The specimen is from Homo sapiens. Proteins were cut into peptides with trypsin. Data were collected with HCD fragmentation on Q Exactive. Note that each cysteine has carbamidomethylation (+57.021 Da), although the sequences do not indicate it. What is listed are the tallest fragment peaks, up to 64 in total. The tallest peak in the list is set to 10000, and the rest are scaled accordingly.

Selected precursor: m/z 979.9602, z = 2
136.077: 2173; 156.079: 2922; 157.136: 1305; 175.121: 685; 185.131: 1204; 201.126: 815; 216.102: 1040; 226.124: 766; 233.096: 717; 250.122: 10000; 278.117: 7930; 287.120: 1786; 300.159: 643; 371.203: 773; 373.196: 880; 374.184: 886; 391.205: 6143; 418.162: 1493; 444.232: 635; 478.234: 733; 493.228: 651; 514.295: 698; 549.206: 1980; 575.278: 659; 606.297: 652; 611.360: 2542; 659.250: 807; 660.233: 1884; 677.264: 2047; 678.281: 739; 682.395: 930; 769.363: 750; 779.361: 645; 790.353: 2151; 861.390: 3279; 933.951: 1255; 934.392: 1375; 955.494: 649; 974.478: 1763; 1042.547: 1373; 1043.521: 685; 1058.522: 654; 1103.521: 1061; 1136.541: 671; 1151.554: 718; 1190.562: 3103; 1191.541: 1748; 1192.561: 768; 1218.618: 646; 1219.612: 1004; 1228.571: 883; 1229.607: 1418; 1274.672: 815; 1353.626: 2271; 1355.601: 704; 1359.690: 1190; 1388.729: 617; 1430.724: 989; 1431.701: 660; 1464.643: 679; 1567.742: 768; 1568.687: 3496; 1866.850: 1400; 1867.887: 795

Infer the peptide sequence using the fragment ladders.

Precursor record: m/z 979.9602 | charge 2+ | neutral mass 1957.906 Da.

Starting from water plus a proton (19.018), the y series reads from the C-terminus:
y1 156.079: +137.061 = H
y2 287.120: +131.041 = M
y3 418.162: +131.042 = M
y4 549.206: +131.044 = M
y5 677.264: +128.058 = Q
y6 790.353: +113.089 = L/I
y7 861.390: +71.037 = A
y8 974.478: +113.088 = L/I
y9 1103.521: +129.043 = E
y10 1190.562: +87.041 = S
y11 1353.626: +163.064 = Y
MH+ - last y ion: 605.29 = a gap, left open

b series, read from the N-terminus, starting from a proton (1.007):
b2 278.117: +277.110 = a gap consistent with N + Y
b3 391.205: +113.088 = L/I
b4 478.234: +87.029 = S
b5 606.297: +128.063 = Q
b6 769.363: +163.066 = Y

Sequence with mass gaps: (277.110 Da)LSQYSELALQMMMH. L = Leu or Ile.

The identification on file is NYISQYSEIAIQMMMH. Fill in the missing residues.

Gap 277.110 -> NY (277.106)
Peptide mass: 1957.874 Da (calculated).

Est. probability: 0.99
Ions assigned: [(136.077, "immonium Y"), (156.079, "y1"), (157.136, "int. IA-28"), (185.131, "int. IA"), (201.126, "int. IS"), (216.102, "int. SQ"), (250.122, "a2"), (278.117, "b2"), (287.120, "y2"), (373.196, "b3-18"), (391.205, "b3"), (418.162, "y3"), (444.232, "int. AIQM"), (478.234, "b4"), (549.206, "y4"), (606.297, "b5"), (660.233, "y5-17"), (677.264, "y5"), (769.363, "b6"), (790.353, "y6"), (861.390, "y7"), (974.478, "y8"), (1103.521, "y9"), (1151.554, "b10-18"), (1190.562, "y10"), (1353.626, "y11"), (1464.643, "y12-17")]